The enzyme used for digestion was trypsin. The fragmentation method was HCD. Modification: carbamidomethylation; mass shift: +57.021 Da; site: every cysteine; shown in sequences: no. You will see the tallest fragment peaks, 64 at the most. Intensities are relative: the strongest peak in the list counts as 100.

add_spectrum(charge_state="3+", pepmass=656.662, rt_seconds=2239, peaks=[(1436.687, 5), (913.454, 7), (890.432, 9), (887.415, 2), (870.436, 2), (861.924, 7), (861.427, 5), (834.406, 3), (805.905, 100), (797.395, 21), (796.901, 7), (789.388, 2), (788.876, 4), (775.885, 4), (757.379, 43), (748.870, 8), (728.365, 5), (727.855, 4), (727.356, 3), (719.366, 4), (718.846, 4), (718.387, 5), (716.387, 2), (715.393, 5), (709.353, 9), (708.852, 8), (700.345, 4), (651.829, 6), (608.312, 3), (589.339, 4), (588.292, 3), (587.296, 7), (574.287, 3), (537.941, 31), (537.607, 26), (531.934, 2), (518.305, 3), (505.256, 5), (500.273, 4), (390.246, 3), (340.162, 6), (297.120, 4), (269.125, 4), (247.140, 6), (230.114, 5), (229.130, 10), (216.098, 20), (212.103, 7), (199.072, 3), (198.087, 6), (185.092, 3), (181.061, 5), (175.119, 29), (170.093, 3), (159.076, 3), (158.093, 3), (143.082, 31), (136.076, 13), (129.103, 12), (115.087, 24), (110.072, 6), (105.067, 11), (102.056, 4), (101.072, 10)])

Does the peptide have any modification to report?
Nope.

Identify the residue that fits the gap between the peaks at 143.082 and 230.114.
The residue mass of serine (S) is 87.032, which matches the gap of 87.032.

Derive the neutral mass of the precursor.
Multiplying (m/z − 1.00728) by 3 gives a neutral mass of 1966.964 Da.

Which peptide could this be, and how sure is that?
AASQPPNSSEAGRKPWER
Probability: 0.99

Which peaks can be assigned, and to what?
  175.119 y1
  587.296 y4
  715.393 y5
  500.273 y8²⁺
  608.312 y10²⁺
  651.829 y11²⁺
  708.852 y12²⁺
  757.379 y13²⁺
  805.905 y14²⁺
  913.454 y16²⁺
  143.082 b2
  230.114 b3
  158.093 y1-NH3
  700.345 y12-NH3²⁺
  748.870 y13-NH3²⁺
  796.901 y14-H2O²⁺
  797.395 y14-NH3²⁺
  861.427 y15-NH3²⁺
  212.103 b3-H2O
  340.162 b4-H2O
  115.087 a2
  159.076 AS internal
  198.087 SQ-H2O internal
  216.098 SQ internal
  101.072 immonium Q
  102.056 immonium E
  709.353 y12²⁺ 13C
  861.924 y15-NH3²⁺ 13C

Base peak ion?
The peak at m/z 805.905 is the ion y14²⁺, which here means the last 14 residues (PPNSSEAGRKPWER), charge 2+.

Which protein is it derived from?
Ena/VASP-like protein (EVL, Q9UI08), residues 311 to 328.

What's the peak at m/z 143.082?
Peak at m/z 143.082, assigned b2: the first 2 residues (AA), charge 1+.